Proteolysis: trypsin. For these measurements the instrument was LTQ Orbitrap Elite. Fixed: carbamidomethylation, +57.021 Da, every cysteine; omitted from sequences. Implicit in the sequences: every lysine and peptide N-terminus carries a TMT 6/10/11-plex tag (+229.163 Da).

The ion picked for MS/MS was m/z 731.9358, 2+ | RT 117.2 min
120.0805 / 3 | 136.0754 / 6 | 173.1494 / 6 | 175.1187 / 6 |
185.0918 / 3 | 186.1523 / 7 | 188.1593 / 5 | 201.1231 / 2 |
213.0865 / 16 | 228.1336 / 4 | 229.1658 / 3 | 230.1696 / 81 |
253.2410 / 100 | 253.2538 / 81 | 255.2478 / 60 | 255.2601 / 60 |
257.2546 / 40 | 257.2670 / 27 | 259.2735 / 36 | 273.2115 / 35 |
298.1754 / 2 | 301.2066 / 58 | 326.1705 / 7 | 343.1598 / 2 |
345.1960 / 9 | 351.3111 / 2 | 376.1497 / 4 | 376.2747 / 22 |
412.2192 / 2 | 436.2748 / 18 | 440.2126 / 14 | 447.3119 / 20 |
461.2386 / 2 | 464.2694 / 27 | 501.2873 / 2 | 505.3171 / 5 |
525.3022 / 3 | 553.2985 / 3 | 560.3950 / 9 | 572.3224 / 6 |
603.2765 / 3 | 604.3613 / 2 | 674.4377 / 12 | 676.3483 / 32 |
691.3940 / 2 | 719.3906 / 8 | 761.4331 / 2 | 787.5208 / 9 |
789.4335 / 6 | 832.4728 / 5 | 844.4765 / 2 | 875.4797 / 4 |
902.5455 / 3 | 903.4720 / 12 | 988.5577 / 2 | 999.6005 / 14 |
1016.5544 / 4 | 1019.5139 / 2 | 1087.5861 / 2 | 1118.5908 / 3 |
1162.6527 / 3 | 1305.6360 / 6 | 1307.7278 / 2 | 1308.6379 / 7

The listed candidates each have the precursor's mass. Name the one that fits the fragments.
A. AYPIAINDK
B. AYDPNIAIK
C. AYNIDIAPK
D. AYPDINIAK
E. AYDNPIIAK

D

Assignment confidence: 99%
Identified fragments: cleaved tag at 230.17 | b1 at 301.21 | a1 at 273.21 | b4 at 676.35 | b2 at 464.27 | y1 at 376.27 | y2 at 447.31 | a2 at 436.27 | PDIN internal at 440.21 | y7 at 999.60 | y4 at 674.44 | b6 at 903.47 | y5 at 787.52 | y3 at 560.40 | PDI internal at 326.17 | immonium Y at 136.08 | b5 at 789.43 | a6 at 875.48 | b7 at 1016.55 | YPD internal at 376.15 | PDINI internal at 553.30 | y6 at 902.55 | y8 at 1162.65 | b8 at 1087.59 | DIN internal at 343.16 | a5 at 761.43 | a7 at 988.56